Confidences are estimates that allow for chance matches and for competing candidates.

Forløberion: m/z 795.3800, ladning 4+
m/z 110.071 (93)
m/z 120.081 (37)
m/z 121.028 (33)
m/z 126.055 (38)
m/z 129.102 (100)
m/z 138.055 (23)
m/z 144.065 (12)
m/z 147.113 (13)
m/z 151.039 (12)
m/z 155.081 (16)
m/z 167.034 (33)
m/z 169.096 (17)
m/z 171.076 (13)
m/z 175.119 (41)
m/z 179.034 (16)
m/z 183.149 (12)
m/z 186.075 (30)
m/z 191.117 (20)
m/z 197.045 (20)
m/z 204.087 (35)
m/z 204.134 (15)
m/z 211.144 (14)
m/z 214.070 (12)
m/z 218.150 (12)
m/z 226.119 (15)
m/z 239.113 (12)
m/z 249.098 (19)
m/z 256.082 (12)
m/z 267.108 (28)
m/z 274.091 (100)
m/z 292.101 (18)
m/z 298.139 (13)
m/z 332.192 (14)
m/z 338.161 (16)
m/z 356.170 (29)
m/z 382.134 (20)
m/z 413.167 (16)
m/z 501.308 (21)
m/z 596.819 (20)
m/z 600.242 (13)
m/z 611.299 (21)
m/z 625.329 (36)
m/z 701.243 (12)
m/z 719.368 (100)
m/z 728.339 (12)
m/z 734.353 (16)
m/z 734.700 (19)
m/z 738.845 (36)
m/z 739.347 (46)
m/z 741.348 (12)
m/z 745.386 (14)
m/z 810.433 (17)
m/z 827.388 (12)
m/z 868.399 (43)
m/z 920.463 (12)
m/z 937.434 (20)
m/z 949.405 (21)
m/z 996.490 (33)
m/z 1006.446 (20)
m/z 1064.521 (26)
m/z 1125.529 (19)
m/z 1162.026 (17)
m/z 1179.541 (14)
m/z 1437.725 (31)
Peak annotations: {"immonium H": 110.071, "immonium F": 120.081, "y1": 175.119, "a2": 191.117, "b3-H2O": 338.161, "b3": 356.170, "internal HED": 382.134, "b5": 600.242, "y4": 611.299, "b6": 728.339, "y5": 739.347, "y6": 868.399, "y14++": 949.405, "y7": 996.490, "y8": 1125.529, "y18++": 1162.026}
First choice: AFHEDKKPSKLFEDDEHEKEQYC[Carbamidomethyl]IR
Confidence in the match: fairly confident
Chemical formula: C139H208N38O46S
Calculated monoisotopic mass: 3177.4826 Da
Backbone bonds with an ion: 11 of 24
Taxon: Homo sapiens
Order taken from the database: A1-H3, E4-D5, P8-L11, F12-H17, Y22-I24

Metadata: Species sampled: Homo sapiens. The sample: material: fibroblast cells; treatment: interleukin 1-beta; extract: nuclear protein fraction; method: data-dependent LC-MS/MS, Q Exactive, label-free. Protease for the digest: trypsin. Note that fragmentation was by HCD.